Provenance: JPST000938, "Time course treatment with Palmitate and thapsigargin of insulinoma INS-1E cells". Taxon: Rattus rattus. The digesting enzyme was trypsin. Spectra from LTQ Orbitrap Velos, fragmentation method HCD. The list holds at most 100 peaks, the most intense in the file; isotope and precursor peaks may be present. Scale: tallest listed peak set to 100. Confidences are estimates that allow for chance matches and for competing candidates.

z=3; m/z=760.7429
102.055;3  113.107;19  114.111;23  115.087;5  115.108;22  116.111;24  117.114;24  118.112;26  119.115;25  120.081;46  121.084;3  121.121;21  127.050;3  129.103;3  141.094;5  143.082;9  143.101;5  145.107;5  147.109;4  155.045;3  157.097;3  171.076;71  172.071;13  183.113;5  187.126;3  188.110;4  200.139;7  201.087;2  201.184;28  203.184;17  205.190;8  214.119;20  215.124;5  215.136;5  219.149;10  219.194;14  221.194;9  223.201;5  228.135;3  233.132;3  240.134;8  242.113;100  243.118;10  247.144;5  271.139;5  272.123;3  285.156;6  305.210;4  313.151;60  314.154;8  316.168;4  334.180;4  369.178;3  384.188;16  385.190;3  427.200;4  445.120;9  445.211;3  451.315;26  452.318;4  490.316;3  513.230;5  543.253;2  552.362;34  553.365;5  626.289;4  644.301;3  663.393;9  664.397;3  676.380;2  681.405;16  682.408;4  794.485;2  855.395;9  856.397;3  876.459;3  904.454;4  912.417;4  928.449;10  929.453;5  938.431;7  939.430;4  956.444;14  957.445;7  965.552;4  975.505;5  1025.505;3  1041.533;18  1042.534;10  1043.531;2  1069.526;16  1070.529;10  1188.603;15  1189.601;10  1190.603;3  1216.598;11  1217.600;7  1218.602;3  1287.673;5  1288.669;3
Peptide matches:
* [+42.0106]-GAAAAEADRTLFVGNLETK[+304.2054] (99%)
Mods: acetylation on the N-terminus and an iTRAQ 8-plex tag on K19
Elemental formula: C92[13C]7H162N27[15N]O33
Monoisotopic mass: 2279.2064 Da
Precursor mass error: +0.2 ppm
Share of listed intensity explained: 77%
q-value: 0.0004
Source protein: RNA binding motif protein 7 (Rbm7, A0A8I6ACC7)
Location: 2-20
Precursor neutral mass: 2279.207 Da
Residues whose order the peaks leave open: G1-A2, A7-R9, G14-N15
What each peak is:
Imm-E: 102.055
reporter ion: 113.107
reporter ion: 114.111
reporter ion: 115.108
reporter ion: 116.111
reporter ion: 117.114
reporter ion: 118.112
reporter ion: 119.115
reporter ion: 121.121
VG-CO internal: 129.103
a2: 143.082
VG internal: 157.097
b2: 171.076
GN internal: 172.071
NL-CO internal: 200.139
AE internal: 201.087
a3: 214.119
a3 iso1: 215.124
TL internal: 215.136
FV-CO internal: 219.149
NL internal: 228.135
b3: 242.113
b3 iso1: 243.118
FV internal: 247.144
VGN internal: 271.139
AAE internal: 272.123
a4: 285.156
cleaved tag: 305.210
b4: 313.151
b4 iso1: 314.154
b5: 384.188
b5 iso1: 385.190
y1: 451.315
y1 iso1: 452.318
b6: 513.230
y2: 552.362
y2 iso1: 553.365
y3-H2O: 663.393
y3-H2O iso1: 664.397
y3: 681.405
y3 iso1: 682.408
y4: 794.485
b9: 855.395
b9 iso1: 856.397
a10: 928.449
a10 iso1: 929.453
b10-H2O: 938.431
b10-H2O iso1: 939.430
b10: 956.444
b10 iso1: 957.445
y6: 965.552
a11: 1041.533
a11 iso1: 1042.534
a11 iso2: 1043.531
b11: 1069.526
b11 iso1: 1070.529
a12: 1188.603
a12 iso1: 1189.601
a12 iso2: 1190.603
b12: 1216.598
b12 iso1: 1217.600
b12 iso2: 1218.602